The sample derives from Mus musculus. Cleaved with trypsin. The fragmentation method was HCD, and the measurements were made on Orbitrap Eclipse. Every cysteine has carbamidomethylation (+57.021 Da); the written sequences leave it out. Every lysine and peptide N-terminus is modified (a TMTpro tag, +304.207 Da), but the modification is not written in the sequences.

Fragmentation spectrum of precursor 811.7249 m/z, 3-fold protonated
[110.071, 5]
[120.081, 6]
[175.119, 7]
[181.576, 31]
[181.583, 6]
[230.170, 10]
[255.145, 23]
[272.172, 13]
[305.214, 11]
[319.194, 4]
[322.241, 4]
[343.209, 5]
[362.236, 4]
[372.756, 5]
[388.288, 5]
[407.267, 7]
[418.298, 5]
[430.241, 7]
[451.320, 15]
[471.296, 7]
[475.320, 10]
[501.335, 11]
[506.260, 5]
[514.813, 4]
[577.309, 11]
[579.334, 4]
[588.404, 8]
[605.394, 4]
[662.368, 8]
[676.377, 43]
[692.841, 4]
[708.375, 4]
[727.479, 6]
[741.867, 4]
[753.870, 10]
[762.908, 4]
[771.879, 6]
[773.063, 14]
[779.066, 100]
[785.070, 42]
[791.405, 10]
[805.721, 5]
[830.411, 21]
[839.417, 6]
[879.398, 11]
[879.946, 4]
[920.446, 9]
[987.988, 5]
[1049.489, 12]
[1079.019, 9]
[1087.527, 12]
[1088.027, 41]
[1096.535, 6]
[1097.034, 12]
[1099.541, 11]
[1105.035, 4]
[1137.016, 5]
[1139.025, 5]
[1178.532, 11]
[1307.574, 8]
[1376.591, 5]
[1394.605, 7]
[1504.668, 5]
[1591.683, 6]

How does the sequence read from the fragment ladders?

Charge 3+ and m/z 811.7249 put the neutral mass of the precursor at 2432.153 Da.

y ions, from the C-terminus, starting at water plus a proton (19.018):
y1 175.119: +156.101 = R
y2 272.172: +97.053 = P
y3 343.209: +71.037 = A
y4 430.241: +87.032 = S
y5 577.309: +147.068 = F
y6 676.377: +99.068 = V
y7 791.405: +115.028 = D
y8 920.446: +129.041 = E
y9 1049.489: +129.043 = E
y10 1178.532: +129.043 = E
y11 1307.574: +129.042 = E
y12 1394.605: +87.031 = S
Intact peptide (MH+) less the final y ion: 1038.56 = a gap that this step does not resolve

The b series goes from the N-terminus, and its starting value is a proton (1.007):
b1 362.236: +361.229 = G with the terminal +304.21
b2 475.320: +113.084 = L/I
b3 588.404: +113.084 = L/I

From b 588.404, y 1394.605 and the neutral mass: 451.16 = a gap that this step does not resolve

Reading, N- to C-terminus: GLL{451.16}SEEEEDVFSAPR (unresolved stretches are given as masses). L stands for leucine or isoleucine, which have the same mass.

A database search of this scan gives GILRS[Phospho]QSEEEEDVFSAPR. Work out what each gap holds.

RS[Phospho]Q accounts for the 451.16 gap (calc. 451.158).
Total: 2432.155 Da calculated, 2432.153 Da from the precursor.

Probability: 98%
Assignments:
175.119  y1
272.172  y2
343.209  y3
430.241  y4
577.309  y5
676.377  y6
791.405  y7
920.446  y8
1049.489  y9
1178.532  y10
1307.574  y11
1394.605  y12
362.236  b1
475.320  b2
588.404  b3
372.756  b4^2
692.841  b9^2
879.398  b12^2
255.145  y2-NH3
1376.591  y12-H2O
1591.683  y14-H3PO4
727.479  b4-NH3
407.267  b5-H3PO4^2
471.296  b6-H3PO4^2
514.813  b7-H3PO4^2
579.334  b8-H3PO4^2
708.375  b10-H3PO4^2
830.411  b12-H3PO4^2
879.946  b13-H3PO4^2
779.066  precursor-H3PO4^3
805.721  precursor-H2O^3
120.081  immonium F
305.214  tag ion